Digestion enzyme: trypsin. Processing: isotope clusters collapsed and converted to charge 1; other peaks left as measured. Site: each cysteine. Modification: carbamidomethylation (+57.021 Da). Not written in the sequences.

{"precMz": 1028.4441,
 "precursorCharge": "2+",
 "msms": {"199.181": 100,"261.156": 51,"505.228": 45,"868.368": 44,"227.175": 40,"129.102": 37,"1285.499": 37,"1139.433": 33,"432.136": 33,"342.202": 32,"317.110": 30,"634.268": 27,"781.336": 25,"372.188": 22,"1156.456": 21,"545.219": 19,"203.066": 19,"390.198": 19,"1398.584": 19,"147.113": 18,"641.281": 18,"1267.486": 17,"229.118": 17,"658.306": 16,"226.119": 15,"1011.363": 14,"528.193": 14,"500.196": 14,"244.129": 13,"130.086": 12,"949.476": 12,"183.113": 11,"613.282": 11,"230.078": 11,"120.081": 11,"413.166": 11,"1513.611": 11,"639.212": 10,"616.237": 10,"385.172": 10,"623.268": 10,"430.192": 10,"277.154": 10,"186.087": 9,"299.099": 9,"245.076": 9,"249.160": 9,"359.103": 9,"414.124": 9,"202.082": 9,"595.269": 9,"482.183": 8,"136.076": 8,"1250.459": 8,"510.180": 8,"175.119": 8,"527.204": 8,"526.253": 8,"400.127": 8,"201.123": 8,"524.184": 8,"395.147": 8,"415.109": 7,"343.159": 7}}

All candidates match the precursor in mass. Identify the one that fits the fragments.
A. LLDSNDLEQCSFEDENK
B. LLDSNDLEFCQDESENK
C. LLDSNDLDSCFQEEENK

The answer is A, LLDSNDLEQCSFEDENK. Matching the b and y ions to the spectrum gives 14 for A, 10 for B and 9 for C.

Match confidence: firm, 99%
Ion assignments:
120.081 → imm(F)
129.102 → y1-H2O
130.086 → y1-NH3
147.113 → y1
199.181 → a2
201.123 → internal-LD-CO
202.082 → internal-SN
203.066 → internal-DS
227.175 → b2
229.118 → internal-LD
230.078 → internal-ND
244.129 → y2-NH3
245.076 → internal-ED
261.156 → y2
299.099 → internal-DSN-H2O
317.110 → internal-DSN
342.202 → b3
343.159 → internal-NDL
372.188 → y3-H2O
390.198 → y3
430.192 → internal-LDSN
432.136 → internal-DSND
505.228 → y4
524.184 → internal-CSFE
526.253 → b5-NH3
634.268 → y5
641.281 → b6-NH3
658.306 → b6
781.336 → y6
868.368 → y7
1139.433 → y9-NH3
1156.456 → y9
1267.486 → y10-H2O
1285.499 → y10
1398.584 → y11
1513.611 → y12